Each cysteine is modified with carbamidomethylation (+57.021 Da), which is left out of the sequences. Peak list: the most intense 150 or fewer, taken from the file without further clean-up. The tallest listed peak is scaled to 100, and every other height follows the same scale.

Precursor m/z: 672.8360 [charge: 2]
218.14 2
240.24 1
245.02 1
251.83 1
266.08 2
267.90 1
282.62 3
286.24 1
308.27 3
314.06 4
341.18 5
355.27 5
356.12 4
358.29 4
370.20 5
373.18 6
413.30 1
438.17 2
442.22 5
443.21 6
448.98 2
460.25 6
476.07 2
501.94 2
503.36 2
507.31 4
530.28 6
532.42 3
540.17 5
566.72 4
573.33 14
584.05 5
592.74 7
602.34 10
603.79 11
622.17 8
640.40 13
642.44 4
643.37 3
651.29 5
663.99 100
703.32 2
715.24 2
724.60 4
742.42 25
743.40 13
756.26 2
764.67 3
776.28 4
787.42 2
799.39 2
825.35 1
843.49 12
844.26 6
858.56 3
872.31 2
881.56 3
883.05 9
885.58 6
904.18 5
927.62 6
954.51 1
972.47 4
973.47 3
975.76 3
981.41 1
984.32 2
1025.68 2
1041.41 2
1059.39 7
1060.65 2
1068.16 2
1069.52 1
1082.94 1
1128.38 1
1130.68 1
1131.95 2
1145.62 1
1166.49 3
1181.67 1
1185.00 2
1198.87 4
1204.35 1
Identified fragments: 460.25 = y4 | 742.42 = y7 +PGK | 843.49 = y8 +T | 530.28 = y10²⁺ +SE | 885.58 = b9 | 1069.52 = b11 +SP | 442.22 = y4-H2O | 663.99 = precursor-H2O²⁺ | 743.40 = y7+i
Possible identities: {"AAE[Methyl]SETPGKSPEK": "85%"}
Modified residues: methylation on E3
Formula: C56H93N15O23
Calculated mass: 1343.6569 Da
Mass error: +0.4 ppm
Matched intensity: 40%
Backbone bonds with an ion: 5 of 12
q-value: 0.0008
Taxon: Homo sapiens
Residues whose order the peaks leave open: A1-E3, S4-E5, P7-K9, S10-P11, E12-K13

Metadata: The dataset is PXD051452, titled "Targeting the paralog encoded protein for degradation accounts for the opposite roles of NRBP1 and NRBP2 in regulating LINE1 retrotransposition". Sample source (organism): Homo sapiens. Experimental condition: strain: MCF-7; material: cells; extract: immunoprecipitate, in-gel trypsin digest. Digestion: trypsin. MS2 resolution: low (0.5 m/z tolerance).